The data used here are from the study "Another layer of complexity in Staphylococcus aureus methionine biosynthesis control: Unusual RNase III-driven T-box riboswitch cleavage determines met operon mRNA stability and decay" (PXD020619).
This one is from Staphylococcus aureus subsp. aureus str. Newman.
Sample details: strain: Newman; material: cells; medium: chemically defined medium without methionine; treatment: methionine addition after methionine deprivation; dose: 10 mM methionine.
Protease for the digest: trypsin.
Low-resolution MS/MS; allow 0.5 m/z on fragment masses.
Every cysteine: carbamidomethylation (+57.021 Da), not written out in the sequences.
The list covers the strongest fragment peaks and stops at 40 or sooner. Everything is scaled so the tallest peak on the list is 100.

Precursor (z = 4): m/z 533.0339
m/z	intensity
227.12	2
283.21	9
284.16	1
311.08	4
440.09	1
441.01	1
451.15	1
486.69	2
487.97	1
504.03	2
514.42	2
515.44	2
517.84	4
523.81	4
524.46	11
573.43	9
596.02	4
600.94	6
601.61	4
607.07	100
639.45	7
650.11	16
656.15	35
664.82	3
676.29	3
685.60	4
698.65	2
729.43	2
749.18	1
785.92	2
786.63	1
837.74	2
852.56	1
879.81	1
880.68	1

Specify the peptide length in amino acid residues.
17 residues in total.

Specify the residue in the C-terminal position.
It is lysine (K).

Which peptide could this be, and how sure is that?
1. YFTFLGK(+8)EEIDR(+10)LEQSK(+8) (prob. 0.99)

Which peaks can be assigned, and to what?
  283.21 a2
  311.08 b2
  486.69 y12^3
  524.46 y13^3
  573.43 y14^3
  607.07 y15^3
  650.11 y16-H2O^3
  656.15 y16^3
  676.29 b11^2
  785.92 y13^2

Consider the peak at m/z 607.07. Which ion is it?
m/z 607.07 = y15^3; the last 15 residues (TFLGKEEIDRLEQSK), charge 3+.

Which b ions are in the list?
b2 and b11.